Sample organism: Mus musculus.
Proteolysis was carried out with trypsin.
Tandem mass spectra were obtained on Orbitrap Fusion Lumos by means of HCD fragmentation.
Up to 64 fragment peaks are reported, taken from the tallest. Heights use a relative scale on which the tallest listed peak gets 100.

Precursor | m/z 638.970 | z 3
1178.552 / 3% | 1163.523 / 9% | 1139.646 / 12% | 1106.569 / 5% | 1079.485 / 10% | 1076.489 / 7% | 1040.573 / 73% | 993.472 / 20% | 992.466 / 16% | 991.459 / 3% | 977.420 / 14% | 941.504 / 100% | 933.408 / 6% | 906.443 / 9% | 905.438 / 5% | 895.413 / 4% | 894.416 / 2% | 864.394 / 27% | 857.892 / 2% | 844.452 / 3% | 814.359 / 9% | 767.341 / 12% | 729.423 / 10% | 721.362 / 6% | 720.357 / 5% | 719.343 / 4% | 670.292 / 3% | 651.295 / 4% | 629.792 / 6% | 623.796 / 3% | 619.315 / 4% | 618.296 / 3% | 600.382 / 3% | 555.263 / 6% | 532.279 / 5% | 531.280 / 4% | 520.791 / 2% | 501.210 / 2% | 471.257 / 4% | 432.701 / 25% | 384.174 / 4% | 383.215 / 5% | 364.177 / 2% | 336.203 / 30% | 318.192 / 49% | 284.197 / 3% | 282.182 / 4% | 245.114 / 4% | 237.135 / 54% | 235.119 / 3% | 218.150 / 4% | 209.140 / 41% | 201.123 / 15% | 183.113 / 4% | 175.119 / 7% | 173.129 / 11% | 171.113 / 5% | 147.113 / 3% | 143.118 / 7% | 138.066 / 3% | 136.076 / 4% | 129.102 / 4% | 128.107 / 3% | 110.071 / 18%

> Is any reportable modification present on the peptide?
None.

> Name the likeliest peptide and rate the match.
VTSGGSFTVSGAPPDGDHAR
Confidence in the match: 0.99
Runners-up: nothing close

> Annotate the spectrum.
110.071 Imm-H, 173.129 a2, 175.119 y1, 183.113 b2-H2O, 201.123 b2, 383.215 y3, 384.174 y7²⁺, 432.701 y8²⁺, 555.263 y5, 670.292 y6, 719.343 b8-H2O, 767.341 y7, 857.892 y18²⁺, 864.394 y8, 905.438 b10-H2O, 1079.485 y11, 1178.552 y12
Likely also present: ISVYYNESSSK/2 at m/z 638.81, with 147.113 y1, 651.295 y6, 814.359 y7, 977.420 y8, 1076.489 y9, 1163.523 y10